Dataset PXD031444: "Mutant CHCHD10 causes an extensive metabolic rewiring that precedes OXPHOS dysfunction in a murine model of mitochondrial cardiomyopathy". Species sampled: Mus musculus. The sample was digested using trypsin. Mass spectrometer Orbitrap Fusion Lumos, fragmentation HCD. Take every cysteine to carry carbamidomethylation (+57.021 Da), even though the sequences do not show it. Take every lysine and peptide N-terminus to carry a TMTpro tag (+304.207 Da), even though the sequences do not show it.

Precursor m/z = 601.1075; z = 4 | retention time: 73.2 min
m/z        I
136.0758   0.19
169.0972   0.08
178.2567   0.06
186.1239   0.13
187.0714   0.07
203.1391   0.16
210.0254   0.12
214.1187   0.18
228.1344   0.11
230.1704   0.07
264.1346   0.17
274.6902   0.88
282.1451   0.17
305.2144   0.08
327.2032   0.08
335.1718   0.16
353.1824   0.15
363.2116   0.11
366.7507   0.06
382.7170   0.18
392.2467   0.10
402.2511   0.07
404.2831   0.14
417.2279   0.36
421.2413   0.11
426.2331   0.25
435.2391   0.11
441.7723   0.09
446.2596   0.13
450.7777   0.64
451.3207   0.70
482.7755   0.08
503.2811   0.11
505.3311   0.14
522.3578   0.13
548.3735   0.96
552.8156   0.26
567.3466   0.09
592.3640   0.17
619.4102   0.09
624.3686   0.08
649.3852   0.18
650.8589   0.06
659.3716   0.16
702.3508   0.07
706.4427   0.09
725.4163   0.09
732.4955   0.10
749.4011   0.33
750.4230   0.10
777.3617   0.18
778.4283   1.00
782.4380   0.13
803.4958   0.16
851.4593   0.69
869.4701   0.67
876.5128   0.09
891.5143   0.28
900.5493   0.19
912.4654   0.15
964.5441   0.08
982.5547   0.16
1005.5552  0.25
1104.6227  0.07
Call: SISGEINVNVIAPPSAPK
Assignment confidence: secure, 99%
Modified residues: only the fixed ones
Chemical formula: C95[13C]14H183N23[15N]4O32
Calculated mass: 2400.3874 Da
Intensity explained: 55%
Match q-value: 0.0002
Protein's organism: Mus musculus
Measured neutral mass: 2400.401 Da
Order not fixed by the main ion series: N9-A12
Ion assignments: 778.4283 [b5], 548.3735 [y2], 274.6902 [y2++], 451.3207 [y1], 450.7777 [y6++], 891.5143 [b6], 1005.5552 [b7], 900.5493 [y6], 214.1187 [int(NV)], 649.3852 [b4], 264.1346 [int(PPS-H2O)], 592.3640 [b3], 282.1451 [int(PPS)], 803.4958 [y5], 353.1824 [int(APPS)], 505.3311 [b2], 186.1239 [int(NV-CO)], 228.1344 [int(IN)], 392.2467 [b1], 441.7723 [y6-H2O++], 706.4427 [y4], 619.4102 [y3], 169.0972 [int(AP)], 305.2144 [whole tag], 327.2032 [int(INV)], 402.2511 [y5++], 1104.6227 [b8], 187.0714 [int(GE)]